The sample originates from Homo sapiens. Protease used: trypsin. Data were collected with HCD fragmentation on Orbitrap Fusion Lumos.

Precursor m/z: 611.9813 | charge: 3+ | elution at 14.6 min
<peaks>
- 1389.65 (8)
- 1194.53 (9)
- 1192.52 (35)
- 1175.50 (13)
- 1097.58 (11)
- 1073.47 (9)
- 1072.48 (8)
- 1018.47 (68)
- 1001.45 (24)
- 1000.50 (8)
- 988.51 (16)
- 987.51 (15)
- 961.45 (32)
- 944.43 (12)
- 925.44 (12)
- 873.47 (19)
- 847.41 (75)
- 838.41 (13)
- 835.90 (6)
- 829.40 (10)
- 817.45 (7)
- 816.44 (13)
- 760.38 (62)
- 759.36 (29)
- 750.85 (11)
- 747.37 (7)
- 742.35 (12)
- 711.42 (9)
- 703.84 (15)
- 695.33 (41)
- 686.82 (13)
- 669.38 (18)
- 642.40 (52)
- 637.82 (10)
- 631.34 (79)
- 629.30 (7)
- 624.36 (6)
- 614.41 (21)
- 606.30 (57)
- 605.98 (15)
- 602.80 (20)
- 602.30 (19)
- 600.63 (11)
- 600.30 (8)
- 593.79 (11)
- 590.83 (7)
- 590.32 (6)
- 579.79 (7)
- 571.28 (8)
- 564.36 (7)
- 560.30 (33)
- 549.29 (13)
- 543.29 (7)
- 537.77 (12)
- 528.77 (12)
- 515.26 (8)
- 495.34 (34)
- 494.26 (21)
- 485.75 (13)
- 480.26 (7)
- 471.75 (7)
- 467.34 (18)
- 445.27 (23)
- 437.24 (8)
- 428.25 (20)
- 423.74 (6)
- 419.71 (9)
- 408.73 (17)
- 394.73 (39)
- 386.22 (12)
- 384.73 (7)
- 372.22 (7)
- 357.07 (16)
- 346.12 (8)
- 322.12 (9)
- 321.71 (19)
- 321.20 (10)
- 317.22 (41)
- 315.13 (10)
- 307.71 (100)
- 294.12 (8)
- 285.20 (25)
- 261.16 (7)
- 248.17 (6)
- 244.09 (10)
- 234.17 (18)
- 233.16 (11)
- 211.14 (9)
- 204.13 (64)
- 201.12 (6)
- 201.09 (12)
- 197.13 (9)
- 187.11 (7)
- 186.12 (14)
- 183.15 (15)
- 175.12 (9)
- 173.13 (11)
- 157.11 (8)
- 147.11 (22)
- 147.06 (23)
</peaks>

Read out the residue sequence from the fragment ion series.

Neutral precursor mass: 1832.922 Da, from m/z 611.9813 at charge 3+.

y ions in order from the C-terminus, measured from water plus a proton (19.018):
y1 147.11: +128.09 = K
y2 204.13: +57.02 = G
y3 317.22: +113.09 = L/I
y4 445.27: +128.05 = Q
y5 560.30: +115.03 = D
y6 631.34: +71.04 = A
y7 760.38: +129.04 = E
y8 847.41: +87.03 = S
y9 961.45: +114.04 = N
y10 1018.47: +57.02 = G
y ion 1192.52: +174.05 = tentatively S + S
Delta (MH+ - last y): 641.41 = a gap (residues unknown)

The b ions, taken from the N-terminus, build up from a proton (1.007):
b2 285.20: +284.19 = a gap that fits K + R (order open)
b4 495.34: +210.14 = a gap that fits L/I + P (order open)
b5 642.40: +147.06 = F
b7 873.47: +231.07 = a gap that fits A + C(+57.02) (order open)
b8 987.51: +114.04 = N
b ion 1389.65: +402.14 = a gap (residues unknown)

The steps fix <gap 284.19><gap 210.14>F<gap 174.05>GNSEADQLGK, where a mass stands for residues that they leave open. Each L may be isoleucine.

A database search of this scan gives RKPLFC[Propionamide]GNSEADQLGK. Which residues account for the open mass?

RK weighs 284.196, for the gap of 284.19.
PL weighs 210.137, for the gap of 210.14.
C[Propionamide] weighs 174.046, for the gap of 174.05.
Whole peptide: calculated 1832.920 Da, measured 1832.922.

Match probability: 0.90
Annotation: y6 (631.34), y8 (847.41), y10 (1018.47), y2 (204.13), y7 (760.38), parent-NH3³⁺ (606.30), b5 (642.40), y3 (317.22), b12²⁺ (695.33), y11 (1192.52), b4 (495.34), y5 (560.30), y9 (961.45), b13²⁺ (759.36), b2 (285.20), y10-NH3 (1001.45), y4 (445.27), y1 (147.11), b8²⁺ (494.26), a5 (614.41), y4-NH3 (428.25), b10²⁺ 13C (602.80), b7 (873.47), b5²⁺ (321.71), b10²⁺ (602.30), a4 (467.34), b6²⁺ (408.73), b8 13C (988.51), b8 (987.51), int. PL-CO (183.15), parent-H2O³⁺ (605.98), y2-H2O (186.12), b12-NH3²⁺ (686.82), y11-NH3 (1175.50), b8-NH3²⁺ (485.75), b9-H2O²⁺ (528.77), int. EA (201.09), y9-NH3 (944.43), b9²⁺ (537.77), int. LF-CO (233.16), b10-NH3²⁺ (593.79), b13-NH3²⁺ (750.85), int. DQ (244.09), int. ADQ (315.13), b11²⁺ (637.82), y8-H2O (829.40), int. FC[Propionamide] (322.12), int. PL (211.14), int. FC[Propionamide]-CO (294.12), b12 (1389.65), b11-NH3²⁺ (629.30), int. LF (261.16), y2-NH3 (187.11), b4²⁺ (248.17), b15-NH3²⁺ (835.90)